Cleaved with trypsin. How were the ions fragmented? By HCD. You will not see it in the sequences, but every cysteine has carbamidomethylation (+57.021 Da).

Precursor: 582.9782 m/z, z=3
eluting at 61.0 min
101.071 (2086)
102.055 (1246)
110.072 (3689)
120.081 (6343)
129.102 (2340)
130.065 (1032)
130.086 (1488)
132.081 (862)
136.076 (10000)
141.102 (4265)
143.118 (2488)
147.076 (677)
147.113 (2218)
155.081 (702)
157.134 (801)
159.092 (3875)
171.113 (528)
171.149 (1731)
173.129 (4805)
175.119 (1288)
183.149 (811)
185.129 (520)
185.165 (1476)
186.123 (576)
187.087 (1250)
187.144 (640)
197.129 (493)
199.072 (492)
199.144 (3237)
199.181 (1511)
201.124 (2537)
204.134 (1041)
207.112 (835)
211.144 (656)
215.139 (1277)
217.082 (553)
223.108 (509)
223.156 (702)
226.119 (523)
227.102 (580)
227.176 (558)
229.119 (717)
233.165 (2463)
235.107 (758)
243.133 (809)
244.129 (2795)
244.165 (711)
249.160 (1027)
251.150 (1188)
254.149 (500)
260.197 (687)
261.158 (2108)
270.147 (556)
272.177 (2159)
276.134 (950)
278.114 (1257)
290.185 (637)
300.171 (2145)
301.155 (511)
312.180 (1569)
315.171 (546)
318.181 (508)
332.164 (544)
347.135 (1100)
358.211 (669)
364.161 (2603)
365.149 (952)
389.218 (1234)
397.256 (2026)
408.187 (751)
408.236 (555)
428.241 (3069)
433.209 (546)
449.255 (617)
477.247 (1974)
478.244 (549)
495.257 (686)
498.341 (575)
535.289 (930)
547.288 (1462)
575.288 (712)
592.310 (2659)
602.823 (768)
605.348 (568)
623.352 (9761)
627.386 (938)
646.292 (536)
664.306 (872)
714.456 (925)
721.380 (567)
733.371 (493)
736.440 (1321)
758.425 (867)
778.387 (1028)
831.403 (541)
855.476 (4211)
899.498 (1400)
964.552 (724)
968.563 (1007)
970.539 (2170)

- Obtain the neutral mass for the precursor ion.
  1745.913 Da. Working: subtract the proton mass 1.00728 from the m/z, then multiply by 3.

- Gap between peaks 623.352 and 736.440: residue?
  For a gap of 113.088, the match is leucine or isoleucine (L/I), with residue mass 113.084.

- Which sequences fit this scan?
  1. LWYNSIAYIPEHIK - firm

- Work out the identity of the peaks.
  147.113 -> y1 +K, 260.197 -> y2 +I, 397.256 -> y3 +H, 623.352 -> y5 +PE, 312.180 -> y5^2, 736.440 -> y6 +I, 899.498 -> y7 +Y, 970.539 -> y8 +A, 300.171 -> b2 +LW, 664.306 -> b5 +YNS, 129.102 -> y1-18, 130.086 -> y1-17, 831.403 -> b7-17, 272.177 -> a2, 364.161 -> internal-PEH, 477.247 -> internal-IPEH, 102.055 -> imm(E), 110.072 -> imm(H), 136.076 -> imm(Y), 159.092 -> imm(W)

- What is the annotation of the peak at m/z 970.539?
  At m/z 970.539: y8, corresponding to the last 8 residues (AYIPEHIK), charge 1+.

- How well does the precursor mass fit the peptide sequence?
  m/z calculated: 582.9786. Resulting error: -0.8 ppm.

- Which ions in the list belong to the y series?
  y1, y2, y3, y5, y6, y7 and y8.

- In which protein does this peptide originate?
  Volume-regulated anion channel subunit LRRC8C (Lrrc8c, Q8R502, Mus musculus), residues 644 to 657.